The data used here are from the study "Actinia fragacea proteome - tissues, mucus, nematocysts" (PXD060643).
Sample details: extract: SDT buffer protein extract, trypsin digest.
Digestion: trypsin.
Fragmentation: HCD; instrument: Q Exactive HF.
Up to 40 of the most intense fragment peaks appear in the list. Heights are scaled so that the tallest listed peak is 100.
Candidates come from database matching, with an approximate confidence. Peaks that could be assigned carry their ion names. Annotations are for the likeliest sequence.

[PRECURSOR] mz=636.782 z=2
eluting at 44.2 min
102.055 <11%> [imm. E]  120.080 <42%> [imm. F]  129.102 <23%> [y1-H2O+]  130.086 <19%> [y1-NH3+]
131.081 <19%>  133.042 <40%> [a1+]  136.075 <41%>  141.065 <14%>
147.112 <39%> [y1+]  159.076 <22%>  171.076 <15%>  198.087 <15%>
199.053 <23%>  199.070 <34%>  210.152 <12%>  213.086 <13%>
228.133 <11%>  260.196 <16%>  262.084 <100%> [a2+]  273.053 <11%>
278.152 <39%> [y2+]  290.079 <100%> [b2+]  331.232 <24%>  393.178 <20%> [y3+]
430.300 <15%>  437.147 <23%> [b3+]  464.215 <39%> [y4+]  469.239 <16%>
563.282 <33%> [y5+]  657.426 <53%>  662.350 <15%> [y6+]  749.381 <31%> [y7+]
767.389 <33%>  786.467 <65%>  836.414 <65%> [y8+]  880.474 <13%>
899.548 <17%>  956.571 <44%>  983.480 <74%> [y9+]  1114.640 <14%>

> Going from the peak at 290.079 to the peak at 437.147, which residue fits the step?
The distance between the peaks is 147.068, which fits the residue mass of phenylalanine (F), 147.068.

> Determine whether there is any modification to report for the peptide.
Yes, the peptide carries carbamidomethylation on C1.

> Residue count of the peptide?
The peptide has 11 residues.

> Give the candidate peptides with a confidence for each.
C[Carbamidomethyl]EFSSVVADMK (99%)

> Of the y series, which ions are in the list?
y1, y2, y3, y4, y5, y6, y7, y8 and y9.